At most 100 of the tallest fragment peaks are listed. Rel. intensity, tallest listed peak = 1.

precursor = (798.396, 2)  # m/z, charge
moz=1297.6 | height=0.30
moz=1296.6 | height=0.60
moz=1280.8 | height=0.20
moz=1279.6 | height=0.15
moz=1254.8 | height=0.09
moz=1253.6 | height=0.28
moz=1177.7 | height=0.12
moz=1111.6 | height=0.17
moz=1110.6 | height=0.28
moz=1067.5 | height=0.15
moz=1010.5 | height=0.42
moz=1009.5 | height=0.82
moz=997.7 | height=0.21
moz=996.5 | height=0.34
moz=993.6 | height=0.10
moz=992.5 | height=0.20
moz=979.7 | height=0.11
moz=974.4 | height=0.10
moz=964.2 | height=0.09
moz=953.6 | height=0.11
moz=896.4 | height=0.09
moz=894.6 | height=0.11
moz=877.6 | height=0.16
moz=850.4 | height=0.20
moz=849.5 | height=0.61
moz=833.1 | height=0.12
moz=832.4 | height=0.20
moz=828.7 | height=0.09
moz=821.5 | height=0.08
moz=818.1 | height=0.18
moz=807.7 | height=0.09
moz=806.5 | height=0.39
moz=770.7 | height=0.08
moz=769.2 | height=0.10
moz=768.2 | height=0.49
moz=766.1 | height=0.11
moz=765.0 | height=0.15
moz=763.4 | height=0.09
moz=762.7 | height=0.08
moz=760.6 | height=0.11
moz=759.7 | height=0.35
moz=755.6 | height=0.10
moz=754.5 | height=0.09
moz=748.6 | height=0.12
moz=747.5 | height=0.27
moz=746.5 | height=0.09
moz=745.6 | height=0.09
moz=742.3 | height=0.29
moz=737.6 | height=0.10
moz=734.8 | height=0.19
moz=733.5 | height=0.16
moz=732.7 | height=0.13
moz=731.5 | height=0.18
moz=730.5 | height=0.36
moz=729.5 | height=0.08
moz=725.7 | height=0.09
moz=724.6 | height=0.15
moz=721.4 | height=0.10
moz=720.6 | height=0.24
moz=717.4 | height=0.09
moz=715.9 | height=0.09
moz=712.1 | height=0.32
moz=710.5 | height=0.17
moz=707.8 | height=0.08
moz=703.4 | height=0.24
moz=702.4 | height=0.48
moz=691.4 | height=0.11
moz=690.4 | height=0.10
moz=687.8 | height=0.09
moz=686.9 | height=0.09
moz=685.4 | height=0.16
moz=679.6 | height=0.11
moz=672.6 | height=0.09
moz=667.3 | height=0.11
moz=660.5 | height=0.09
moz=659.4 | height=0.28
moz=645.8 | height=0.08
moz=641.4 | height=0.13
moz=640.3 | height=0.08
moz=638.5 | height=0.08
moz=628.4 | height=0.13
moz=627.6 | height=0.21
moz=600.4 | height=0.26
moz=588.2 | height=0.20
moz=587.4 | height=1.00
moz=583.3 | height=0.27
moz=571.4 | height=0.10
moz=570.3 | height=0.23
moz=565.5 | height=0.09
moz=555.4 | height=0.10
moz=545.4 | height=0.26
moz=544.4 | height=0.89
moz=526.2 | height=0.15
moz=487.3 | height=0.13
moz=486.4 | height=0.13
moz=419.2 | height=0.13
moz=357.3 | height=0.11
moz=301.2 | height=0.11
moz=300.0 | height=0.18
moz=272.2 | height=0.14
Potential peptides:
1. LWGENFFDPATK[+43.0058]K (probable)
PTMs: carbamylation on K12 | Formula: C75H106N18O21 | Calculated monoisotopic mass: 1594.7780 Da | Share of listed intensity explained: 41% | Cleavages seen: 8 of 12 | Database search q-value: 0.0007 | Precursor neutral mass: 1594.777 Da | Residues the ladder does not order: L1-W2, P9-A10, T11-K13
What each peak is: a2 272.2; b3 357.3; y3 419.2; b4 486.4; y5-NH3 570.3; y5-NH3 M+1 571.4; b5-NH3 583.3; y5 587.4; y5 M+1 588.2; b5 600.4; y6-NH3 685.4; y6 702.4; y6 M+1 703.4; y7 849.5; y7 M+1 850.4; b8-NH3 992.5; b8-NH3 M+1 993.6; y8 996.5; y8 M+1 997.7; b8 1009.5; b8 M+1 1010.5; y9 1110.6; y9 M+1 1111.6; b10 1177.7; y11-NH3 1279.6; y11 1296.6; y11 M+1 1297.6

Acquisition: The study's record names Triticum aestivum and [Pennisetum] glaucum subsp. monodii. Experimental condition: extract: total protein, SDS-PAGE pre-fractionated, in-gel tryptic digest. The proteins underwent trypsin digestion. Mass spectrometer LTQ Orbitrap Elite, fragmentation CID. Fragment masses are of low resolution, good to about 0.5 m/z.